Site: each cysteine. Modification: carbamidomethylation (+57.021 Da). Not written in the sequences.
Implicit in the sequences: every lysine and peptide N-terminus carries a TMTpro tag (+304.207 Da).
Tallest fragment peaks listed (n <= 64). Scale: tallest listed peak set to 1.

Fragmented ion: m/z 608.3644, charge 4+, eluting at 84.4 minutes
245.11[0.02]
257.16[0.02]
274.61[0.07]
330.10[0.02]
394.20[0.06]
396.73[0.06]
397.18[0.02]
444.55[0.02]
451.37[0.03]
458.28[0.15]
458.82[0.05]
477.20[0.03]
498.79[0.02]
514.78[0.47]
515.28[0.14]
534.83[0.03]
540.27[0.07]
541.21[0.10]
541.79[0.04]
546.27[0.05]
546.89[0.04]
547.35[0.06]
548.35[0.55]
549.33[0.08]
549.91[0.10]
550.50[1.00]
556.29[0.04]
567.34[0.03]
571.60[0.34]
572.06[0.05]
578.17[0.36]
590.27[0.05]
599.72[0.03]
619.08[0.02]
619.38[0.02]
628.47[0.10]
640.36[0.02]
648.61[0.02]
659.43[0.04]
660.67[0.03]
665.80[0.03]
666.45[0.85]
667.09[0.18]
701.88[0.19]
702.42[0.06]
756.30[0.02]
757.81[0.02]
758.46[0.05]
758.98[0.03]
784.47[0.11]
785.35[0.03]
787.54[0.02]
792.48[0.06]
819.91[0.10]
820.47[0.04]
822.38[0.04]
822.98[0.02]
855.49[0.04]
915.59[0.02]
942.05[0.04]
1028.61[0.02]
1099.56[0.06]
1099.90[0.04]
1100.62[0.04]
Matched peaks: 451.37 y1; 548.35 y2; 792.48 y4; 666.45 y9++; 701.88 y10++; 758.46 y11++; 822.38 y12++; 546.27 b2; 659.43 b3; 787.54 b4; 915.59 b5; 458.28 b5++; 1028.61 b6; 514.78 b6++; 1099.56 b7; 550.50 b7++; 819.91 b12++; 942.05 b14++; 549.33 y2 iso1
Likeliest peptide: LQIQQLAPVSQQPFPK
Confidence in the match: firm, 99%
Runners-up: none
Elemental formula: C100[13C]14H186N24[15N]4O29; Calculated mass: 2429.4292 Da; Precursor error: -0.3 ppm; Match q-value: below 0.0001; Observed mass: 2429.428 Da; Stretches of unproven order: L1-Q2, P8-Q12, P13-F14

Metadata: This one is from Streptomyces formicae. Conditions of this sample: material: whole-cell biomass; medium: SFM agar; time: 5 days growth. The peptides come from proteins digested with trypsin. Acquired on Orbitrap Eclipse with CID. Fragment masses are of low resolution, good to about 0.5 m/z.